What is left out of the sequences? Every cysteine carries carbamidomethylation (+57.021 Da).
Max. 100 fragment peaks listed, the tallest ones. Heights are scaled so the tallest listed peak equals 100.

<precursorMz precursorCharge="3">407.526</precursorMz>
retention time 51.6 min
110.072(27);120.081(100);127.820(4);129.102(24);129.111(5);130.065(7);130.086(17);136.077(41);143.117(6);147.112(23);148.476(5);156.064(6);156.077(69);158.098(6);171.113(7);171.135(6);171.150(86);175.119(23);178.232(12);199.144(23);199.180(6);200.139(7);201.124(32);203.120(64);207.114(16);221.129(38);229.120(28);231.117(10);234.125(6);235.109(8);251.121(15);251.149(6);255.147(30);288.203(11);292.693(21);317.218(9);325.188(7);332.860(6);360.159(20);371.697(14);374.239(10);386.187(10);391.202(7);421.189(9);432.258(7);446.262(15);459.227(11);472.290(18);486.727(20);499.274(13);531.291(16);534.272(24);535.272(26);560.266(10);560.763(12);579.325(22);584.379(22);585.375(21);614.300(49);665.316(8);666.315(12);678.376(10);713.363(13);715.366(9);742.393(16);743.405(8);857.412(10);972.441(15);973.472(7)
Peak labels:
120.08,imm. F
129.10,y1-H2O
130.09,y1-NH3
136.08,imm. Y
147.11,y1
221.13,a2
231.12,b2-H2O
371.70,y5++
432.26,y3
486.73,y7++
560.27,y8++
560.76,y8++ isotope
579.33,y4
742.39,y5
857.41,y6
972.44,y7
Match: TFDDYFREK - 0.99
Calculated mass: 1219.5510 Da
Share of listed intensity explained: 30%
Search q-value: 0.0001
Precursor neutral mass: 1219.556 Da

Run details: The digestion used trypsin. Fragmentation by HCD; spectra measured on Orbitrap Fusion Lumos.